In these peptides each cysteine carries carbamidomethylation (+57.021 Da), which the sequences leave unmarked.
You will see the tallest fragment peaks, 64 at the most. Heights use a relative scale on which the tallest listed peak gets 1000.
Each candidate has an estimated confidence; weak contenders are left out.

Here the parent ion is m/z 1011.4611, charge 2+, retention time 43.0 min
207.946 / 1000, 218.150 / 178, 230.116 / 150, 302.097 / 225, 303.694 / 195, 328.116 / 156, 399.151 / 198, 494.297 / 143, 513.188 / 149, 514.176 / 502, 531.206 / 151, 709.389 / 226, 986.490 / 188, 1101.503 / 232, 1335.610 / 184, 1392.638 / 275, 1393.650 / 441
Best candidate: QTDADVGSFDGGYGSAYLAK - strong, 90%
Theoretical neutral mass: 2020.9014 Da
Precursor mass error: +3.1 ppm
Backbone bonds with an ion: 9 of 19
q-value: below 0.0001
From protein: 1,4-dihydroxy-2-naphthoyl-CoA synthase (menB, A0A9R0U5Y4)
Location: 176-195
Precursor neutral mass: 2020.908 Da
Stretches of unproven order: Q1-T2, D3-D5, S8-F9, G11-Y13, G14-A16, Y17-L18, A19-K20
Interpreted peaks:
| m/z | ion |
|---|---|
| 218.150 | y2 |
| 230.116 | b2 |
| 302.097 | internal-DAD |
| 328.116 | b3-NH3 |
| 399.151 | b4-NH3 |
| 494.297 | y4 |
| 513.188 | b5-H2O |
| 514.176 | b5-NH3 |
| 531.206 | b5 |
| 709.389 | y7 |
| 986.490 | y10 |
| 1101.503 | y11 |
| 1335.610 | y13 |
| 1392.638 | y14 |
| 1393.650 | y14 iso1 |

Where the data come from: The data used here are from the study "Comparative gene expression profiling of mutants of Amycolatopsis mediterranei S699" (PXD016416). Species of origin: Amycolatopsis mediterranei S699. Cells lysed in SDS/DTT buffer with heat-freeze cycles and bead beating, acetone/TCA precipitation, trypsin digestion (in-solution or in-gel), nanoLC C18 reversed-phase with data-dependent MS/MS on an Orbitrap. Sample details: material: cells. The digesting enzyme was trypsin. Source instrument: Q Exactive.